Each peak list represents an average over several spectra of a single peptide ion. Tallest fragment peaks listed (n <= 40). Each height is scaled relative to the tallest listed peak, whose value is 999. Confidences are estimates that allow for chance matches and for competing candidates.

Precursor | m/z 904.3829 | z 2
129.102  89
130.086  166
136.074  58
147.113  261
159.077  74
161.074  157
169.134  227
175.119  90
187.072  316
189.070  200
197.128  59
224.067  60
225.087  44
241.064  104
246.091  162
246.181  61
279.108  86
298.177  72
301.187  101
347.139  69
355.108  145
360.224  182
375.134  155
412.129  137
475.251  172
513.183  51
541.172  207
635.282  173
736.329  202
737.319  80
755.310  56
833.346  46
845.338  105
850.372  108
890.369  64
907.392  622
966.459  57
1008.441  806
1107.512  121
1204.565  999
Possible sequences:
1. GMGES[+27.9949]NPVTGNTC[+57.0215]DNVK	very high, 99%
PTMs: formylation on S5 and carbamidomethylation on C13
Chemical formula: C70H114N22O30S2
Backbone bonds with an ion: 14 of 16
Organism: Escherichia coli
Peak annotations:
147.113: y1 +K
246.181: y2 +V
360.224: y3 +N
475.251: y4 +D
635.282: y5 +C[+57.0215]
736.329: y6 +T
850.372: y7 +N
907.392: y8 +G
1008.441: y9 +T
1107.512: y10 +V
1204.565: y11 +P
189.070: b2 +GM
246.091: b3 +G
375.134: b4 +E
129.102: y1-H2O
130.086: y1-NH3
833.346: y7-NH3
890.369: y8-NH3
161.074: a2
347.139: a4
159.077: int. TG
169.134: int. PV-CO
187.072: int. GE
197.128: int. PV
298.177: int. PVT

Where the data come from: organism=Escherichia coli. Fragmentation was carried out by HCD.